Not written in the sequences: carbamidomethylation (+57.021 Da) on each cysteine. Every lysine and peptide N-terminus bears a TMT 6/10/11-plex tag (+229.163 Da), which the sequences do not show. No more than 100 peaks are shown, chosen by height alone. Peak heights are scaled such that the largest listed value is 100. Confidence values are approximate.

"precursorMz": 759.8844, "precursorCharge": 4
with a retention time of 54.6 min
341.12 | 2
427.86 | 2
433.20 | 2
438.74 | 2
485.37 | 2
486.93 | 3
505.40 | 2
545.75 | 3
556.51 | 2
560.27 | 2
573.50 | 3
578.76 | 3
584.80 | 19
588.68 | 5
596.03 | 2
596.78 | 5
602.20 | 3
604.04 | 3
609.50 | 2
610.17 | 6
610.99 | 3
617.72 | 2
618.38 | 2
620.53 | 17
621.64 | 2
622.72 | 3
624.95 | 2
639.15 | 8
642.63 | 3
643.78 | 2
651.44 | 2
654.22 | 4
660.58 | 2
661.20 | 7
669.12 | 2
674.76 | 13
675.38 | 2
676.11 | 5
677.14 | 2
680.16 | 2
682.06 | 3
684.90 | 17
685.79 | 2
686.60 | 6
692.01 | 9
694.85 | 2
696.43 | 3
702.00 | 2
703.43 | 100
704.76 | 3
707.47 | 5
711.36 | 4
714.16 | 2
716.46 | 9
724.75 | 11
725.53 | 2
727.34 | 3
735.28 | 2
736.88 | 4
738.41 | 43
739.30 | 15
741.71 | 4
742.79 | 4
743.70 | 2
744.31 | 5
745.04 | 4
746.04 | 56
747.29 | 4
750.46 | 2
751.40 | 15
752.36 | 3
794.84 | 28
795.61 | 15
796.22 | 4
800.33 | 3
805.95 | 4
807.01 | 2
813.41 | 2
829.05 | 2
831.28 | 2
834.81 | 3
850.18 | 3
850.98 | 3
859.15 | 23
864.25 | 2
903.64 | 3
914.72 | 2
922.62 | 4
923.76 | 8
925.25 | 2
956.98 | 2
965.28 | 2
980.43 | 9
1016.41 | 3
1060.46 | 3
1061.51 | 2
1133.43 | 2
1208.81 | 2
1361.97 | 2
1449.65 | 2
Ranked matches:
#1 YMDVPENNQQGYEAGSVALHVEK, 99%
Mods: only the fixed ones; Molecular formula: C127[13C]8H208N32[15N]2O43S; Calculated monoisotopic mass: 3035.5064 Da; Error: +0.7 ppm; Bonds covered: 8 of 22; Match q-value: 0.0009; Protein match: Dipeptidyl peptidase 9 (Dpp9, Q8BVG4); Protein's organism: Mus musculus; Precursor neutral mass: 3035.508 Da; Order not shown by the fragments: Y1-V4, P5-E6, N8-Q9, G11-Y12, G15-K23
Peak labels:
ion	m/z
y9²⁺	584.80
y10²⁺	620.53
y11²⁺	684.90
y17³⁺	692.01
b10²⁺	724.75
b4	738.41
b4 isotope	739.30
y13²⁺	794.84
y14²⁺	859.15
y16²⁺	980.43
b7-H2O	1060.46

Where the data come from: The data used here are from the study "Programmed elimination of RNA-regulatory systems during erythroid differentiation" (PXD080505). Species in the dataset: Homo sapiens and Mus musculus. The sample: material: sorted blood reticulocytes; method: TMT multiplexed, SPS-MS3 with FAIMS; fraction: BPRP fraction 12. Digestion: trypsin. The data were collected using CID fragmentation. Low-resolution MS/MS; allow 0.5 m/z on fragment masses.